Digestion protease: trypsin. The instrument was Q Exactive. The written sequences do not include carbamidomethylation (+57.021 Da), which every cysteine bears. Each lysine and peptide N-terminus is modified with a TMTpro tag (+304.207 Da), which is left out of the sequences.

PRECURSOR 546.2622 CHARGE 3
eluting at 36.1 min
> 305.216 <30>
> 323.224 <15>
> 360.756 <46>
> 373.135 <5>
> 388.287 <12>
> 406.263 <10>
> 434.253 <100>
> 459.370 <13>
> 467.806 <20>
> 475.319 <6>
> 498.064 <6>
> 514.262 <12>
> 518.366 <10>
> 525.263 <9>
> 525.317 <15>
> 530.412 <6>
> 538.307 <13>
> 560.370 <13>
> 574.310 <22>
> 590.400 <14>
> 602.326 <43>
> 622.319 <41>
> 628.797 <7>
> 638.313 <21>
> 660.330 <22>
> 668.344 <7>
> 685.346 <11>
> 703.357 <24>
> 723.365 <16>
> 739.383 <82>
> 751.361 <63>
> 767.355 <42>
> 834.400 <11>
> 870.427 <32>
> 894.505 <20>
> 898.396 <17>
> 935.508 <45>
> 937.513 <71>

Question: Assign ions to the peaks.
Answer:
- y5, 602.326
- y6 +H, 739.383
- y7 +M, 870.427
- b1 +E, 434.253
- b3 +M[+15.9949]G, 638.313
- b4 +E, 767.355
- b5 +M, 898.396
- b4-64, 703.357
- b5-64, 834.400
- a1, 406.263
- tag ion, 305.216

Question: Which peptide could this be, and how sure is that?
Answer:
1) EM[+15.9949]GEMHRELNA (90%)
2) EMGEM[+15.9949]HRELNA (5%)

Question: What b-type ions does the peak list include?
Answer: b1, b3, b4 and b5.

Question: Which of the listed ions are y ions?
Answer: y5, y6 and y7.